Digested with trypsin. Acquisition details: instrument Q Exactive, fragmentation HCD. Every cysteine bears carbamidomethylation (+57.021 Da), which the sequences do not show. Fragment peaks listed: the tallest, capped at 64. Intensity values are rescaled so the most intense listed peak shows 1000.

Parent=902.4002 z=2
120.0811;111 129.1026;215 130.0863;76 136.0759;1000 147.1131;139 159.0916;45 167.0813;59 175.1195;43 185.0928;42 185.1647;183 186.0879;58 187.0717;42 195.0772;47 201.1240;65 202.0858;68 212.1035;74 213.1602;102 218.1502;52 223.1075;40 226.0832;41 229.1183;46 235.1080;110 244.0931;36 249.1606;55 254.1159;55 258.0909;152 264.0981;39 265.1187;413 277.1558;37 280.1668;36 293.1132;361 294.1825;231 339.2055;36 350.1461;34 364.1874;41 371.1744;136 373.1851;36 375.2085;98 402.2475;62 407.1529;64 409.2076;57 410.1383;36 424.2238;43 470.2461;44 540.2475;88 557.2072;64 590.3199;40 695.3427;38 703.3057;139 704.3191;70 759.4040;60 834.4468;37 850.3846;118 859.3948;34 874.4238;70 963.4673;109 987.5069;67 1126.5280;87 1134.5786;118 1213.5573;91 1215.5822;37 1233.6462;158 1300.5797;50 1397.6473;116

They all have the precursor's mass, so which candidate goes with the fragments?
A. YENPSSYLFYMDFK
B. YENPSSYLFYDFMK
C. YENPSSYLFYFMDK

Answer: A
b and y ions matched to peaks: 13 for A, 11 for B and 11 for C.

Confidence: confident
Marked peaks: 120.0811 (imm F); 129.1026 (y1-H2O+); 130.0863 (y1-NH3+); 136.0759 (imm Y); 147.1131 (y1+); 167.0813 (int PS-H2O); 185.0928 (int PS); 212.1035 (int NP); 226.0832 (int EN-H2O); 244.0931 (int EN); 265.1187 (a2+); 277.1558 (y2-NH3+); 293.1132 (b2+); 294.1825 (y2+); 364.1874 (int SYL); 407.1529 (b3+); 409.2076 (y3+); 410.1383 (int YMD); 424.2238 (int YLF); 540.2475 (y4+); 557.2072 (int FYMD); 695.3427 (int PSSYLF); 703.3057 (y5+); 850.3846 (y6+); 963.4673 (y7+); 1126.5280 (y8+); 1213.5573 (y9+); 1300.5797 (y10+); 1397.6473 (y11+)